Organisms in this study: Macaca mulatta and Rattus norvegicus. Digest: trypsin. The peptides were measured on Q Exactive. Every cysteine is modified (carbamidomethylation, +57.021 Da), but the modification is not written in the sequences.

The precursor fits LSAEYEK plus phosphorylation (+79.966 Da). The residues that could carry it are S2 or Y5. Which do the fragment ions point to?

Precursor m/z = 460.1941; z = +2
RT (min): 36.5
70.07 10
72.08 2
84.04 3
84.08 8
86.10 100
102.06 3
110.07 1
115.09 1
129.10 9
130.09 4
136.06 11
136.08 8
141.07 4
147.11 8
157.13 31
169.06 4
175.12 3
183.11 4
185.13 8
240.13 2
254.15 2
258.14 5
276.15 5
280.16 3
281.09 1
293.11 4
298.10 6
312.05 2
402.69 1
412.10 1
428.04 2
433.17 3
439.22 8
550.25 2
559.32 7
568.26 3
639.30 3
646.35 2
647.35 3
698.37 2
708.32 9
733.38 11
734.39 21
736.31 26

The modification must be on S2, not on Y5, to fit y3 at 439.22, y4 at 568.26 and y5 at 639.30. Localized to S2: LS(ph)AEYEK.

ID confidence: firm
Matched peaks: 84.04 (immonium E-H2O); 84.08 (immonium K-NH3); 86.10 (immonium L/I); 102.06 (immonium E); 129.10 (y1-H2O); 130.09 (y1-NH3); 136.08 (immonium Y); 147.11 (y1); 183.11 (b2-H3PO4); 254.15 (b3-H3PO4); 258.14 (y2-H2O); 276.15 (y2); 281.09 (b2); 293.11 (EY internal); 439.22 (y3); 550.25 (y4-H2O); 568.26 (y4); 639.30 (y5); 708.32 (y6-H3PO4)